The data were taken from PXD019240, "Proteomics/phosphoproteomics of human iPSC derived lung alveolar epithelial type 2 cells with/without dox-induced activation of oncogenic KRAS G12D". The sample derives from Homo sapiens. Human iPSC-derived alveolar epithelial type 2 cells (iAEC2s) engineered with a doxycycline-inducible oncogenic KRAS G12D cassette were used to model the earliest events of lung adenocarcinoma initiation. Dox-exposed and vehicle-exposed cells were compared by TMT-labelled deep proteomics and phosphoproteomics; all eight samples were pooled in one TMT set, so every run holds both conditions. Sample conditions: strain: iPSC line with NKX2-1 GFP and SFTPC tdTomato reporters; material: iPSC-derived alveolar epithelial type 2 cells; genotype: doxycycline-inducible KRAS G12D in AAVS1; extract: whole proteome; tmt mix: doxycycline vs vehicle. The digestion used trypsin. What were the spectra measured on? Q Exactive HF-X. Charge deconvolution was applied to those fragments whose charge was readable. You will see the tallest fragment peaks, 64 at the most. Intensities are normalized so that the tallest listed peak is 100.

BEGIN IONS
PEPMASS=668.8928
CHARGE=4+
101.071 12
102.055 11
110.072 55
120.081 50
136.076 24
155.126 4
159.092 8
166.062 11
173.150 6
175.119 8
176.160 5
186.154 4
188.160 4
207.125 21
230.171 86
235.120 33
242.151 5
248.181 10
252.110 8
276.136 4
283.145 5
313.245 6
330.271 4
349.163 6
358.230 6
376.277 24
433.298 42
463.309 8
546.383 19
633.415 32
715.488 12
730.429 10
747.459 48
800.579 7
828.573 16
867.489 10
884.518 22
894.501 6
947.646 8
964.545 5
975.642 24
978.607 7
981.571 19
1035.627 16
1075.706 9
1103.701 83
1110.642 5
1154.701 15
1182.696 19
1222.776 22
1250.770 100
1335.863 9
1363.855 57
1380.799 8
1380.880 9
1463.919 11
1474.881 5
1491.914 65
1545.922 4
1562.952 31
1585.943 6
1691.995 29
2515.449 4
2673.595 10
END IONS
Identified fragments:
- y1, 376.277
- y2, 433.298
- y3, 546.383
- y4, 633.415
- y5, 747.459
- y6, 884.518
- y7, 981.571
- b1, 358.230
- b2, 715.488
- b3, 828.573
- b4, 975.642
- b5, 1103.701
- b6, 1250.770
- b7, 1363.855
- b8, 1491.914
- b9, 1562.952
- b10, 1691.995
- y5-NH3, 730.429
- y6-NH3, 867.489
- y7-NH3, 964.545
- b8-NH3, 1474.881
- b9-NH3, 1545.922
- a3, 800.579
- a4, 947.646
- a5, 1075.706
- a6, 1222.776
- a7, 1335.863
- a8, 1463.919
- int(PH-CO), 207.125
- int(PH), 235.120
- int(LQ), 242.151
- int(HN), 252.110
- int(FQ), 276.136
- int(PHN), 349.163
- immonium Q, 101.071
- immonium E, 102.055
- immonium H, 110.072
- immonium F, 120.081
- cleaved tag, 230.171
Call: (+229.16)-QK(+229.16)LFQFLQAEPHNSLGK(+229.16)
Posterior probability: 0.99
Modifications: a TMT 6/10/11-plex tag on the N-terminus, a TMT 6/10/11-plex tag on K2 and a TMT 6/10/11-plex tag on K17
Elemental formula: C115[13C]12H201N28[15N]3O31
Error: +0.1 ppm
Explained intensity: 83%
Bond coverage: 16 of 16
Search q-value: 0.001
Observed mass: 2671.542 Da
Stretches of unproven order: none